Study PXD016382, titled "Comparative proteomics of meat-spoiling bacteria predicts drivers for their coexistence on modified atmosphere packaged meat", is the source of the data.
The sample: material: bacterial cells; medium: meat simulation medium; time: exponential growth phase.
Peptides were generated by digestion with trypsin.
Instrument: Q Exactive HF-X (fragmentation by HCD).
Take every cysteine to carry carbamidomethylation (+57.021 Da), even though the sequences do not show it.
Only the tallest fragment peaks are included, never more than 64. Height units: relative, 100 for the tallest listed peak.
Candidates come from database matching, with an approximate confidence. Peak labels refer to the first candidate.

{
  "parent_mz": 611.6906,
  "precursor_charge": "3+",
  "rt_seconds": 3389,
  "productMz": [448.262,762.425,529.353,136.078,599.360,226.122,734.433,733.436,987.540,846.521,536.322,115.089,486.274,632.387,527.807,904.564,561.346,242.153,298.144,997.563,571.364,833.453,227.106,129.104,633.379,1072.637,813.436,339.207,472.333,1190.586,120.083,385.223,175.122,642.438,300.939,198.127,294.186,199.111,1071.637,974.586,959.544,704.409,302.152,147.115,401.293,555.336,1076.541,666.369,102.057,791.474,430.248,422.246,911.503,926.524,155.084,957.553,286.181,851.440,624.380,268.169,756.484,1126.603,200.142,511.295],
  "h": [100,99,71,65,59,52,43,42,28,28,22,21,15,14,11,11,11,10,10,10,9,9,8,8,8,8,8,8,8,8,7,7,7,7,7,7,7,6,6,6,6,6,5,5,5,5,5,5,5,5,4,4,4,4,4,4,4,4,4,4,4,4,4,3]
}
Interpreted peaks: {"y1": 147.115, "y2": 294.186, "y4": 448.262, "y5": 561.346, "y6": 632.387, "y7": 733.436, "y8": 846.521, "y9": 974.586, "y10": 1071.637, "y10^2": 536.322, "b3": 385.223, "b4": 486.274, "b5": 599.360, "b6": 762.425, "b7^2": 430.248, "b8": 987.540, "y1-18": 129.104, "y9-17": 957.553, "y10-17^2": 527.807, "a5": 571.364, "a6": 734.433, "a8": 959.544, "PG internal": 155.084, "PQ-28 internal": 198.127, "PQ internal": 226.122, "QI internal": 242.153, "IPG internal": 268.169, "ITA internal": 286.181, "PGF internal": 302.152, "PQI internal": 339.207, "PQITA internal": 511.295, "PQITAI internal": 624.380, "Imm-F": 120.083, "Imm-Y": 136.078, "y10+i": 1072.637}
Putative peptide: RLDTIYPQITAIPGFK
Confidence: 0.99
Modified residues: none
Monoisotopic mass: 1832.0196 Da
Matched intensity: 73%
Bonds covered: 12 of 15
Taxon: Brochothrix thermosphacta
Precursor neutral mass: 1832.050 Da
Residues whose order the peaks leave open: R1-D3, P13-G14
Likely interfering peptide: KLLDYAEAGDNIGALLR (3+, m/z 611.34): y1 175.122, y3 401.293, y4 472.333, y5 529.353, y6 642.438, b6 704.409, y7 756.484, b7 833.453, b10 1076.541, b11 1190.586